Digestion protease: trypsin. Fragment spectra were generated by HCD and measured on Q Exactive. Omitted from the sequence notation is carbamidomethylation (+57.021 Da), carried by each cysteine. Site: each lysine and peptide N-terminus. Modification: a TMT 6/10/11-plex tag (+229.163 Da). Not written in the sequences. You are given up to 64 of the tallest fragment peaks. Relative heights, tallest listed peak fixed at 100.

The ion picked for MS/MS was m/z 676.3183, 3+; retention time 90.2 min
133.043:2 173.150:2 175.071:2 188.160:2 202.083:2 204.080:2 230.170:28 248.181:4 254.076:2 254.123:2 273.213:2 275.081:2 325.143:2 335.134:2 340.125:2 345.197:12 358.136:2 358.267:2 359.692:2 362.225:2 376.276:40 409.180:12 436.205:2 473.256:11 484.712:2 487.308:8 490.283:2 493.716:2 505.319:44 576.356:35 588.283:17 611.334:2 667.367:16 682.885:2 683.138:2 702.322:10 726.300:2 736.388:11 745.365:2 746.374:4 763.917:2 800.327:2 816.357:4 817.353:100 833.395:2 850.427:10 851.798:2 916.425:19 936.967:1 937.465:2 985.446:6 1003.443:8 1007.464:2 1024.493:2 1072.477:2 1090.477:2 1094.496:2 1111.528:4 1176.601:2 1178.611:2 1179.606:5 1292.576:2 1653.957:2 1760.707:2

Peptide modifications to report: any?
No reportable modification.

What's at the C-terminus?
Lysine, symbol K.

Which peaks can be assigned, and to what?
y1 376.28
y2 505.32
y3 576.36
y4 736.39
y5 850.43
y6 937.47
y7 1024.49
y8 1111.53
b1 345.20
b2 473.26
b3 588.28
b4 702.32
b5 817.35
b6 916.43
b8 1090.48
y1-H2O 358.27
y2-H2O 487.31
y4-H2O++ 359.69
y5-NH3 833.40
y7-NH3 1007.46
y8-NH3 1094.50
b5-NH3 800.33
b7-H2O 985.45
b8-H2O 1072.48
internal SS 175.07
internal SN 202.08
internal NC 275.08
internal QDN 358.14
imm. C(cam) 133.04
intact tag 230.17

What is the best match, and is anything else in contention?
DQDNDVSSSNCAEK
Match confidence: 99%

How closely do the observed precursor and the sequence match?
The theoretical m/z is 676.3178, which gives an error of +0.8 ppm.

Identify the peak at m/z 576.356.
The identity of the m/z 576.356 peak is y3: the last 3 residues (AEK), charge 1+.

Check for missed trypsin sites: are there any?
No site was missed.

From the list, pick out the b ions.
b1, b2, b3, b4, b5, b6 and b8.